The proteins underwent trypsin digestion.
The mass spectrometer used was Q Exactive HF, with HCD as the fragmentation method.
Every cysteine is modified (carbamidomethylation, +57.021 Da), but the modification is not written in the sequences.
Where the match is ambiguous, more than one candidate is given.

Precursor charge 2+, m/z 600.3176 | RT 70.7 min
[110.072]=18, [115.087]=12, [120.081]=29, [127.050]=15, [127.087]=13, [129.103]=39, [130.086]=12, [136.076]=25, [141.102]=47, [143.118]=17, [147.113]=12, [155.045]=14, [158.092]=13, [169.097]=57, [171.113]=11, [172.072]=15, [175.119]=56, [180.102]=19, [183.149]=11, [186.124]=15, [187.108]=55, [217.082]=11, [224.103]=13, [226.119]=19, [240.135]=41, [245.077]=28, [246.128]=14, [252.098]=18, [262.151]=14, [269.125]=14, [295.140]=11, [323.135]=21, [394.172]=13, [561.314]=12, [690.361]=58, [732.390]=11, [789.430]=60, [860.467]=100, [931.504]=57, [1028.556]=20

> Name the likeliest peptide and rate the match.
GNPAAVCLLER (almost certain)

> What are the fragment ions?
175.119	y1
690.361	y5
789.430	y6
860.467	y7
931.504	y8
1028.556	y9
172.072	b2
269.125	b3
158.092	y1-17
155.045	b2-17
252.098	b3-17
323.135	b4-17
394.172	b5-17
141.102	int(PA-28)
143.118	int(AV-28)
169.097	int(PA)
171.113	int(AV)
240.135	int(PAA)

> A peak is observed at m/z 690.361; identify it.
The signal at m/z 690.361 is annotated y5: the last 5 residues (CLLER), charge 1+.

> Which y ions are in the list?
y1, y5, y6, y7, y8 and y9.

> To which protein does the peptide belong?
Phenazine biosynthesis-like domain-containing protein 1 (Pbld1, Q9DCG6), residues 18 to 28 (other genes whose proteins hold it: 1).

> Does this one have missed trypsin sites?
Zero.